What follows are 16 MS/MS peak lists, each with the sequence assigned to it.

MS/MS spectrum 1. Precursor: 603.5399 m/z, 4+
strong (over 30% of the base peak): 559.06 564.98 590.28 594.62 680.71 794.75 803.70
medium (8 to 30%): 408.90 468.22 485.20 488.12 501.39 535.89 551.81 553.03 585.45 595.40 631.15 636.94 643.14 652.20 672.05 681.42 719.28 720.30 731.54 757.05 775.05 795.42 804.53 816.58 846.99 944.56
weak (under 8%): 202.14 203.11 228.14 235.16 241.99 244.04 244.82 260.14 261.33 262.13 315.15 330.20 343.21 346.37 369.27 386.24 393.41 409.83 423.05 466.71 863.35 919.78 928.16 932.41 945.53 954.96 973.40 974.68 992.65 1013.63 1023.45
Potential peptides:
1. QANDDIC[Carbamidomethyl]REHGLSVPERDTAK 0.90
Order not shown by the fragments: Q1-R8, H10-V14, R17-K21
Assigned peaks: 590.28 = y5; 564.98 = b15 3+; 719.28 = y6; 551.81 = b9 2+; 408.90 = y7 2+; 846.99 = b15 2+; 816.58 = y7; 720.30 = y6 M+1; 973.40 = b8

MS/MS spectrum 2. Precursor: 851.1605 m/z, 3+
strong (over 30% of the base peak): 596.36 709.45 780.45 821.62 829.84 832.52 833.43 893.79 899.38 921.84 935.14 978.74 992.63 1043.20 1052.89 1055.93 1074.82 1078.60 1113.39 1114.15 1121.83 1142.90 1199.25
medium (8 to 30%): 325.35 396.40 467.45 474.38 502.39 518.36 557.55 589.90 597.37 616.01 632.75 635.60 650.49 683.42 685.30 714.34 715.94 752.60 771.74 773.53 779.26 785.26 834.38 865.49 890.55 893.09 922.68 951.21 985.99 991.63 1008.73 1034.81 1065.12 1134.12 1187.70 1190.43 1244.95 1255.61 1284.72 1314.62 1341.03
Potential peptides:
1. HVFVIIGVILC[Carbamidomethyl]IC[Carbamidomethyl]IVVTAIHFK 0.90
Order not shown by the fragments: H1-I5, I9-I12, C13-K22
Assigned peaks: 709.45 = b6; 596.36 = b5; 921.84 = y16 2+; 893.79 = y15 2+; 978.74 = y17 2+ or b9; 865.49 = b8; 1187.70 = y10

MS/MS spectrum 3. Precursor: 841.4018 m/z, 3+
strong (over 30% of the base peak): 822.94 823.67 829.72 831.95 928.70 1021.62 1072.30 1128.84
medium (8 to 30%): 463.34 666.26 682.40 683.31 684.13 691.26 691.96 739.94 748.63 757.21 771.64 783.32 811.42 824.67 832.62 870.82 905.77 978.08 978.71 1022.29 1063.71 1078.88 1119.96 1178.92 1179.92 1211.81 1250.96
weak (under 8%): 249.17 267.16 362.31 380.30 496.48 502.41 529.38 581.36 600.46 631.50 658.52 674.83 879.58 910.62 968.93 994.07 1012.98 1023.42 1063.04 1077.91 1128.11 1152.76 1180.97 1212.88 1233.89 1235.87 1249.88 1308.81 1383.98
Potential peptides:
1. EHLTSVDDIENYDSTDKQLATK 0.90
Order not shown by the fragments: E1-H2, D8-D13, S14-K22
Assigned peaks: 1072.30 = y19 2+; 1128.84 = y20 2+; 1021.62 = y18 2+; 928.70 = y16 2+; 978.08 = y17 2+; 870.82 = y15 2+; 757.21 = y13 2+ or b13-H2O 2+; 1179.92 = b21-H2O 2+ or b21-NH3 2+; 463.34 = b4-H2O; 362.31 = b3-H2O; 380.30 = b3; 1063.04 = y19-H2O 2+; 968.93 = y17-H2O 2+; 267.16 = b2; 496.48 = y9 2+; 249.17 = b2-H2O

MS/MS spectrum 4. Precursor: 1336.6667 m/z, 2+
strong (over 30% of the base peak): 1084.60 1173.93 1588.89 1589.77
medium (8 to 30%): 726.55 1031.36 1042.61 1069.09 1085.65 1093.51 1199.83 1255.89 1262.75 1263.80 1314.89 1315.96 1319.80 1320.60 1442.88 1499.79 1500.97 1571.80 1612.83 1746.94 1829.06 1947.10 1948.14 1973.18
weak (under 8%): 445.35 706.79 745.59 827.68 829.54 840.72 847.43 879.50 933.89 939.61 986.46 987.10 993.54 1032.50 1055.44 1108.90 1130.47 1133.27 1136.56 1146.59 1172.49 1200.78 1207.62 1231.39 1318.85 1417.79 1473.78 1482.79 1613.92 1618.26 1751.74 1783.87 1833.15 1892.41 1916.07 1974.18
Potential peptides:
1. YYPIYGSSELGKDDPFNPAIALNK 0.99
Order not shown by the fragments: Y1-Y5, S8-E9, P15-F16, P18-I20, A21-N23
Assigned peaks: 1173.93 = y22 2+ or b10; 1084.60 = y10; 1588.89 = b14; 1589.77 = b14 M+1; 1499.79 = y14; 1947.10 = b17; 1085.65 = y10 M+1; 1948.14 = b17 M+1; 1199.83 = y11; 1500.97 = y14 M+1; 726.55 = y7; 1263.80 = b23 2+; 1314.89 = y12; 1973.18 = y19; 1612.83 = y15; 1571.80 = b14-NH3; 1829.06 = y17; 1442.88 = y13; 1042.61 = b9-H2O; 1482.79 = y14-NH3; 987.10 = y19 2+; 1473.78 = b13; 1613.92 = y15 M+1; 840.72 = y8; 1974.18 = y19 M+1; 1200.78 = y11 M+1; 445.35 = y4; 1833.15 = b16; 1916.07 = y18

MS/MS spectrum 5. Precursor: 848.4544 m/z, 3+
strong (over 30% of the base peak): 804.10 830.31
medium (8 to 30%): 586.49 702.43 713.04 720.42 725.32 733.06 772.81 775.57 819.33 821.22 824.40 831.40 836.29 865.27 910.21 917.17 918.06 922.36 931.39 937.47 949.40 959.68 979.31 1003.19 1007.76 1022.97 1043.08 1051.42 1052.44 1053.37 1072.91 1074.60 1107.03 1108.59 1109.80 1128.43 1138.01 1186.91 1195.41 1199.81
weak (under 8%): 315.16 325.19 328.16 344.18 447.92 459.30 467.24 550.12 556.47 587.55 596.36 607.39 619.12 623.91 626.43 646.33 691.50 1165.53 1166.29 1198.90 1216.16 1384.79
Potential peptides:
1. [Gln->pyro-Glu]-QNVDWVVIGPEQPLIDGLADILR 0.90
Order not shown by the fragments: Q1-V3, P10-P13, D16-G17, A19-I21, L22-R23
Assigned peaks: 804.10 = y15 2+; 836.29 = b15 2+; 775.57 = y14 2+; 937.47 = b8; 922.36 = b17 2+; 824.40 = b7; 959.68 = y18 2+; 910.21 = y17 2+; 979.31 = b18 2+; 1128.43 = b21 2+; 725.32 = b6; 1052.44 = y19 2+; 1074.60 = b10-NH3; 626.43 = b5; 325.19 = b3; 550.12 = y10 2+

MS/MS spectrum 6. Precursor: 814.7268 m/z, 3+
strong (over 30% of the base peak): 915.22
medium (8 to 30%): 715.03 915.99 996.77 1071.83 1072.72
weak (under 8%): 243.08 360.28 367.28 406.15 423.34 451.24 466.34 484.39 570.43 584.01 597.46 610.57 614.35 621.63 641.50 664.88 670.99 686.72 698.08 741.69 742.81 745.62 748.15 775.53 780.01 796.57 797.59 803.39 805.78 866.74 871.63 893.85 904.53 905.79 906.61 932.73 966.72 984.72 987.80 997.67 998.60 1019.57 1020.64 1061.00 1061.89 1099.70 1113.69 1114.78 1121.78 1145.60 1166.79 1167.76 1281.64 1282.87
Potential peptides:
1. [Gln->pyro-Glu]-QPLEYPSC[Carbamidomethyl]GSVFQRPPGHFAGK 0.90
Order not shown by the fragments: Q1-P2, S7-Q13, R14-K22
Assigned peaks: 915.22 = y17 2+; 996.77 = y18 2+; 451.24 = b4; 664.88 = y18 3+; 866.74 = y16 2+; 614.35 = b5; 745.62 = y20 3+; 966.72 = y9; 1061.00 = y19 2+

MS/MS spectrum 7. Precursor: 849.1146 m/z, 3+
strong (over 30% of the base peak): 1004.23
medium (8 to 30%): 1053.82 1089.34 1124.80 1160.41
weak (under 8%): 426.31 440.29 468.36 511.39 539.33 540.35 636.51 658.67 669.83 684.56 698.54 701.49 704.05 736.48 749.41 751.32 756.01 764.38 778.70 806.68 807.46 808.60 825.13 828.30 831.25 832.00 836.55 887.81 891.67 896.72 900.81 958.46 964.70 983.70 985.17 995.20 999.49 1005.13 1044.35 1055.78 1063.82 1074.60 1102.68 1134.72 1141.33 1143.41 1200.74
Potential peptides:
1. ILAAAVPLLDDFDIELTEAHHNK 0.90
Order not shown by the fragments: P7-K23
Assigned peaks: 1004.23 = y17 2+; 1160.41 = y21 2+; 1053.82 = y18 2+; 1089.34 = y19 2+; 1124.80 = y20 2+; 539.33 = b6; 995.20 = y17-H2O 2+; 540.35 = b6 M+1

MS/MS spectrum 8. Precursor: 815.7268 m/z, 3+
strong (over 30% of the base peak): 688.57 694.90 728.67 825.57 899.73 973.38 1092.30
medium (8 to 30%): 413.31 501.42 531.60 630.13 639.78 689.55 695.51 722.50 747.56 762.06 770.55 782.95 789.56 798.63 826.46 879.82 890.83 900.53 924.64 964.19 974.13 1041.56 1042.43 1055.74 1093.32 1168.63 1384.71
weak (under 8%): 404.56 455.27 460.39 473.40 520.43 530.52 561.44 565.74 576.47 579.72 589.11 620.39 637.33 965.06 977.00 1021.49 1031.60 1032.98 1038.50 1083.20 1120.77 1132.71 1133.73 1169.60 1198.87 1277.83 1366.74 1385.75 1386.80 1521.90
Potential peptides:
1. VYTHFEEYVTDHVHPMTALR 0.99
Order not shown by the fragments: Y8-V9, P15-M16, T17-R20
Assigned peaks: 728.67 = y18 3+; 973.38 = y16 2+; 688.57 = y6; 694.90 = y17 3+; 899.73 = y15 2+; 825.57 = y7; 1092.30 = y18 2+; 770.55 = y13 2+; 826.46 = y7 M+1; 689.55 = y6 M+1; 879.82 = b14 2+; 531.60 = y9 2+; 1041.56 = y17 2+ or a8; 782.95 = y19 3+; 413.31 = y7 2+; 1168.63 = b9; 639.78 = y11 2+; 1384.71 = b11; 924.64 = y8; 501.42 = b4; 964.19 = y16-H2O 2+; 1169.60 = b9 M+1; 589.11 = y10 2+; 1385.75 = b11 M+1; 620.39 = a5; 1083.20 = y18-H2O 2+; 1277.83 = y11; 460.39 = y4

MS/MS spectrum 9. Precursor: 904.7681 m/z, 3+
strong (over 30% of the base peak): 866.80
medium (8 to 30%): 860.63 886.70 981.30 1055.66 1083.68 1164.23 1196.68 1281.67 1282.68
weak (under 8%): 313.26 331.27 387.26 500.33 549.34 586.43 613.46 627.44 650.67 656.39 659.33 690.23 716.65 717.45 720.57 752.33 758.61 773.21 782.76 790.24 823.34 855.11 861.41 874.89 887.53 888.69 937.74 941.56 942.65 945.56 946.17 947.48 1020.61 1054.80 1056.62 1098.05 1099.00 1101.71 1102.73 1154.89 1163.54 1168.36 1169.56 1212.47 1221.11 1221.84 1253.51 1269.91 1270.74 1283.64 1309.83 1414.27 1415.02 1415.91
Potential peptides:
1. DRDMSFANC[Carbamidomethyl]ALPYVIGEVVEDRR 0.99
Order not shown by the fragments: S5-F6, N8-A10, P12-D21
Assigned peaks: 866.80 = y22 3+; 1281.67 = b11; 1055.66 = y9-NH3; 1282.68 = b11 M+1; 860.63 = y22-H2O 3+; 981.30 = y17 2+; 1168.36 = b10; 716.65 = y12 2+; 1098.05 = y19 2+; 331.27 = y2; 1169.56 = b10 M+1; 1221.11 = y21 2+; 752.33 = b6; 823.34 = b7; 1163.54 = y20 2+; 945.56 = y16 2+; 1056.62 = y9-NH3 M+1; 941.56 = y8-H2O; 656.39 = y5-H2O

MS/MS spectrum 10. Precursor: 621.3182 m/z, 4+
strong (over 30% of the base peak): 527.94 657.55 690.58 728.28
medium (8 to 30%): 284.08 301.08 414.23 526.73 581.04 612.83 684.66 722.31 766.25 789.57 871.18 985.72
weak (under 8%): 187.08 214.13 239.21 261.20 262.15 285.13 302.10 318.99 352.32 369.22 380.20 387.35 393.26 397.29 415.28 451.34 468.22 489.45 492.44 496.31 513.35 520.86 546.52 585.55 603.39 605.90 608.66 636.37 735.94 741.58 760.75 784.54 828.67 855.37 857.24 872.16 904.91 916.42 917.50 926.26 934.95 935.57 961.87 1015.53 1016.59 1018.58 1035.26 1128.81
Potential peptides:
1. WNIVTQYGTHIDAPIHFVENK 0.99
Order not shown by the fragments: G8-I11, P14-I15, V18-E19, N20-K21
Assigned peaks: 690.58 = y18 3+; 728.28 = y19 3+; 657.55 = b11 2+ or y17 3+; 527.94 = y9 2+; 871.18 = y15 2+; 581.04 = y15 3+; 526.73 = y14 3+; 985.72 = y17 2+; 766.25 = y20 3+; 789.57 = y14 2+; 301.08 = b2; 284.08 = b2-NH3; 722.31 = y19-H2O 3+; 414.23 = b3; 636.37 = y5; 1035.26 = y18 2+; 585.55 = y10 2+; 387.35 = y6 2+; 492.44 = y8 2+; 513.35 = b4; 261.20 = y2; 496.31 = b4-NH3; 397.29 = b3-NH3; 934.95 = y16 2+; 489.45 = y4; 415.28 = b3 M+1

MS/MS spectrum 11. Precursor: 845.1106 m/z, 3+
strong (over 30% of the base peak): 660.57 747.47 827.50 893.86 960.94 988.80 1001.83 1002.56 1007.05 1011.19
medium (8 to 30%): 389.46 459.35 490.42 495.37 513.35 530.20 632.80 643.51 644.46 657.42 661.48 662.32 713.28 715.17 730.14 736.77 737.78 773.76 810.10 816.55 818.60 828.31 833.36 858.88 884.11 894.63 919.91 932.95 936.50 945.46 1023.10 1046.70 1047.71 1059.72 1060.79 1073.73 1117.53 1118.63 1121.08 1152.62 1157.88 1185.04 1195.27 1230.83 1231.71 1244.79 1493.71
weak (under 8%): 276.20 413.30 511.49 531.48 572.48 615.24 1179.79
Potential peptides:
1. VVNTVGSGDSTVAGMVAGIASGLTIEK 0.90
Order not shown by the fragments: V1-T4, G6-S7, G8-G14, M15-V16, G18-I19, G22-L23, E26-K27
Assigned peaks: 1011.19 = y22 2+; 660.57 = y6; 747.47 = y7; 893.86 = b20 2+; 988.80 = y10; 490.42 = y4; 858.88 = b19 2+; 773.76 = b17 2+; 818.60 = y8; 1060.79 = y23 2+; 1059.72 = y11; 643.51 = y6-NH3; 657.42 = b7; 1244.79 = b14; 389.46 = y3; 661.48 = y6 M+1; 513.35 = b5; 276.20 = y2

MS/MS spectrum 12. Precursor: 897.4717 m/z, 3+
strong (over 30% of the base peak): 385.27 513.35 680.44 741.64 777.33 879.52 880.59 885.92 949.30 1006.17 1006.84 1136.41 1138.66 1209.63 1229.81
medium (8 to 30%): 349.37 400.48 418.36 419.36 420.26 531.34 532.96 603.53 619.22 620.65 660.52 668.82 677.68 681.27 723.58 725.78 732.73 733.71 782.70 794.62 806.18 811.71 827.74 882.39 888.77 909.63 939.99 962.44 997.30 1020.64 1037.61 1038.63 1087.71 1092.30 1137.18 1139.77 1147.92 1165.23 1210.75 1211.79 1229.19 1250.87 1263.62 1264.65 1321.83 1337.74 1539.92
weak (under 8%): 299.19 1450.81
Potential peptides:
1. NTKKPAILLSSSIQATQDNPYGESK 0.90
Order not shown by the fragments: N1-S12, P20-Y21, G22-K25
Assigned peaks: 1006.17 = b19 2+; 680.44 = y6; 1136.41 = b21 2+; 777.33 = b15 2+; 949.30 = b18 2+; 741.64 = b14 2+; 1138.66 = y10; 1209.63 = y11; 1229.19 = b23 2+ or y23-H2O 2+; 827.74 = b16 2+; 997.30 = b19-H2O 2+; 660.52 = y12-H2O 2+; 1337.74 = y12; 1210.75 = y11 M+1; 420.26 = y4; 909.63 = y8; 794.62 = y7; 732.73 = b14-H2O 2+; 1139.77 = y10 M+1; 677.68 = b13 2+; 681.27 = y6 M+1; 1037.61 = y9; 1450.81 = y13

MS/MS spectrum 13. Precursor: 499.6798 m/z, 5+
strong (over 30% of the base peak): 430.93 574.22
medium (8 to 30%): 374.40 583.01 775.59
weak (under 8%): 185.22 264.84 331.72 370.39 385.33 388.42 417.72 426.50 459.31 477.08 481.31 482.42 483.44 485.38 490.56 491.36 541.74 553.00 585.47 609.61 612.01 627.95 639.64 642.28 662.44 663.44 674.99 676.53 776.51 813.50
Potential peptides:
1. LGHAIVALPGGC[Carbamidomethyl]AIGSRPIEQHIK 0.90
Order not shown by the fragments: L1-A7, G10-C12, G15-K24
Assigned peaks: 574.22 = y16 3+ or b12 2+; 583.01 = y10 2+; 775.59 = b8 or y22 3+; 662.44 = b7; 388.42 = b8 2+; 639.64 = y11 2+; 609.61 = b13 2+; 541.74 = y15 3+; 674.99 = y12 2+; 663.44 = b7 M+1

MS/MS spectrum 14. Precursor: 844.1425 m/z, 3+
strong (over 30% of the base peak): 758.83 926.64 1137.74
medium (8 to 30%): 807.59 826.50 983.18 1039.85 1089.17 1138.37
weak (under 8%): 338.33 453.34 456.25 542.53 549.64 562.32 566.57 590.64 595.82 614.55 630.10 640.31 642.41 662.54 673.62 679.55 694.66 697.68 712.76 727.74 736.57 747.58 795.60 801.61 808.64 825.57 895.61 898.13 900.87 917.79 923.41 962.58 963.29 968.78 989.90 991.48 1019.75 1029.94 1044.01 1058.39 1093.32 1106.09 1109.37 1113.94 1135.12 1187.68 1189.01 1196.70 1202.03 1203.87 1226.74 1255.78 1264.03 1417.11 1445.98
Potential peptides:
1. AGQPVLLGTVAVETSEYISNLLKK 0.90
Order not shown by the fragments: A1-G2, T9-K24
Assigned peaks: 1137.74 = y21 2+; 926.64 = y17 2+; 758.83 = y21 3+; 983.18 = y18 2+; 1039.85 = y19 2+; 1089.17 = y20 2+; 679.55 = b7; 898.13 = y16 2+; 801.61 = y22 3+; 566.57 = b6

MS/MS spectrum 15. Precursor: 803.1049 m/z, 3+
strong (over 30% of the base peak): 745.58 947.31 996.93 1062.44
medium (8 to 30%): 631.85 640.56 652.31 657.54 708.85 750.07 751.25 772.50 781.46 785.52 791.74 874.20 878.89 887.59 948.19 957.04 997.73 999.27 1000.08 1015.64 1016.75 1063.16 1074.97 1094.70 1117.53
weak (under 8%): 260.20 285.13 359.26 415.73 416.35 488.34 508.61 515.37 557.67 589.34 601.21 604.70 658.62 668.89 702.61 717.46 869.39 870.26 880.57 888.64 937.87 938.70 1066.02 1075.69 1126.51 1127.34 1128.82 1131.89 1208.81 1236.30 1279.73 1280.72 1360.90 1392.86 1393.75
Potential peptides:
1. GVQMVHESLINALKDNGLEVIK 0.99
Order not shown by the fragments: G1-V2, S8-I10, N16-L18, I21-K22
Assigned peaks: 947.31 = y17 2+; 996.93 = y18 2+; 1062.44 = y19 2+; 878.89 = y16 2+; 887.59 = y8; 751.25 = y20 3+; 1015.64 = y9; 1074.97 = b20 2+; 1016.75 = y9 M+1; 772.50 = y7; 657.54 = y12 2+; 781.46 = b7; 640.56 = b12 2+; 652.31 = b6; 1094.70 = b10; 1279.73 = b12; 1392.86 = b13; 1393.75 = b13 M+1; 888.64 = y8 M+1; 515.37 = b5; 1208.81 = b11; 285.13 = b3; 1128.82 = y10; 359.26 = y3; 416.35 = b4; 488.34 = y4; 260.20 = y2; 1280.72 = b12 M+1

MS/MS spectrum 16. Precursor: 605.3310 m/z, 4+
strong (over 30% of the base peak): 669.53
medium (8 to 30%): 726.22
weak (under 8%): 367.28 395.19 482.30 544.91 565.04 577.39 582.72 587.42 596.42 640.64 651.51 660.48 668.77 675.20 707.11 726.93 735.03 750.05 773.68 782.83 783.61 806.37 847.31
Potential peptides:
1. EIGISLLEEDKIDFAKDLLEK 0.90
Order not shown by the fragments: E1-I4, L6-K11, I12-K21
Assigned peaks: 669.53 = y17 3+; 726.22 = y19 3+ or b7; 640.64 = y16 3+; 596.42 = y10 2+; 395.19 = b4-H2O

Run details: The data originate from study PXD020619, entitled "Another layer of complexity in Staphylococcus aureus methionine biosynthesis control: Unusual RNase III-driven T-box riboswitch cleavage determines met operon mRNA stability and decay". Organism(s): Staphylococcus aureus subsp. aureus str. Newman. The digestion used trypsin. The fragment scans are low resolution (about ±0.5 m/z).